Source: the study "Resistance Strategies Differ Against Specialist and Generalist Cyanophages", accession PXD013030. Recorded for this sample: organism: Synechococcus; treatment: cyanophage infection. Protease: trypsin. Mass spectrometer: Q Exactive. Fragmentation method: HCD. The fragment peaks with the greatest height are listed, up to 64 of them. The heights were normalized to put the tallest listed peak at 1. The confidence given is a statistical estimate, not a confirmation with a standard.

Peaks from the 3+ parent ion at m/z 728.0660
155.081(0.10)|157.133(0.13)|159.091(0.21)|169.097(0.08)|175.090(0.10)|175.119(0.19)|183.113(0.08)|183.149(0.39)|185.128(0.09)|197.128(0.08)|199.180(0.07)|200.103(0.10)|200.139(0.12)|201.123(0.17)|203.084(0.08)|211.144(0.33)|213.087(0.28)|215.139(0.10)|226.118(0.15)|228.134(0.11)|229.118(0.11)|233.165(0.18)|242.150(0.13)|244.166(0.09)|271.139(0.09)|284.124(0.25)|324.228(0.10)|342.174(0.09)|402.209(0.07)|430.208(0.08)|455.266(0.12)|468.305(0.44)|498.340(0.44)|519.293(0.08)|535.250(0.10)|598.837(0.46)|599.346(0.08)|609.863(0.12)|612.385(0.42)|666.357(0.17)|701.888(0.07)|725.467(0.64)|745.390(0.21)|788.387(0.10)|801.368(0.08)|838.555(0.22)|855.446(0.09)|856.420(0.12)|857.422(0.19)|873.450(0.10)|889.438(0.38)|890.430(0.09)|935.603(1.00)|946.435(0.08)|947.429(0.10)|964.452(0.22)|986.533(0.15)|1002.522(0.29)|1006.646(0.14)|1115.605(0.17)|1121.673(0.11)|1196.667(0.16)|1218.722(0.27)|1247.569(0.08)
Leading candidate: ATAWSLGNYPDAPILNPLIR
Reliability: high
Other candidates: none
Formula: C101H156N26O28
Calculated monoisotopic mass: 2181.1582 Da
Bond coverage: 10 of 19
Residues whose order the peaks leave open: A1-W4, S5-Y9, P17-I19
Ion assignments:
175.12 y(1) +R
498.34 y(4) +PLI
612.39 y(5) +N
725.47 y(6) +L
838.56 y(7) +I
935.60 y(8) +P
468.31 y(8)^2
1006.65 y(9) +A
1121.67 y(10) +D
1218.72 y(11) +P
609.86 y(11)^2
430.21 b(4)
964.45 b(9)
1247.57 b(12) +PDA
155.08 b(2)-H2O
226.12 b(3)-H2O
946.44 b(9)-H2O
947.43 b(9)-NH3
169.10 int(AP)
183.11 int(SL-H2O)
183.15 int(PI-CO)
200.14 int(LN-CO)
201.12 int(SL)
211.14 int(PI)
213.09 int(PD)
228.13 int(LN)
284.12 int(PDA)
324.23 int(PIL)
159.09 imm W